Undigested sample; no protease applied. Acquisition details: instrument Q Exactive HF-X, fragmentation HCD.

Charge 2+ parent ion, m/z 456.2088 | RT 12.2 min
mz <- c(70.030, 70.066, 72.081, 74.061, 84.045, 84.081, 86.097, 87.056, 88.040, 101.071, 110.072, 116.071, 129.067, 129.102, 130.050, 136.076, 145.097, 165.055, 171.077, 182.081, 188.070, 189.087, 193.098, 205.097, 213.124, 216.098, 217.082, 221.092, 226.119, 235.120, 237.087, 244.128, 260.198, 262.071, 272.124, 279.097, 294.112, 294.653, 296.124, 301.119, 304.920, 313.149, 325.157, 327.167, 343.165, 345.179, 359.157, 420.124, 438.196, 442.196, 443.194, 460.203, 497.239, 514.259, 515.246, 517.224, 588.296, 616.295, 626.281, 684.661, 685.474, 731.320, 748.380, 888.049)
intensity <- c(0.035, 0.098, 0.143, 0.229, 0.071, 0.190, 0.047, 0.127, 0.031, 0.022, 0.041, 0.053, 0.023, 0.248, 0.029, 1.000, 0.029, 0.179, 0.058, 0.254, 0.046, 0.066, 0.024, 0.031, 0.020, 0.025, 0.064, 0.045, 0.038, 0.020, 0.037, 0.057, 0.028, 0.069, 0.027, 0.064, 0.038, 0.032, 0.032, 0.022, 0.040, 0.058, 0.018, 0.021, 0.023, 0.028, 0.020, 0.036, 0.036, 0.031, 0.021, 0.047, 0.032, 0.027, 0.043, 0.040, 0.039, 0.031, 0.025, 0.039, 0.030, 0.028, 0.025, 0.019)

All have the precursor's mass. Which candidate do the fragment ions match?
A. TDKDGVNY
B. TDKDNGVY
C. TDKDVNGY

Result: A, TDKDGVNY.

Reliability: 0.99
Fragment assignments: imm. V at 72.081, a1 at 74.061, imm. K-NH3 at 84.081, imm. N at 87.056, imm. D at 88.040, imm. Y at 136.076, y1 at 182.081, a2 at 189.087, b2 at 217.082, internal DK at 244.128, internal DGV at 272.124, y2-NH3 at 279.097, y2 at 296.124, b3-H2O at 327.167, b3 at 345.179, internal DKD at 359.157, b4-H2O at 442.196, b4 at 460.203, b5 at 517.224, a6 at 588.296, b6 at 616.295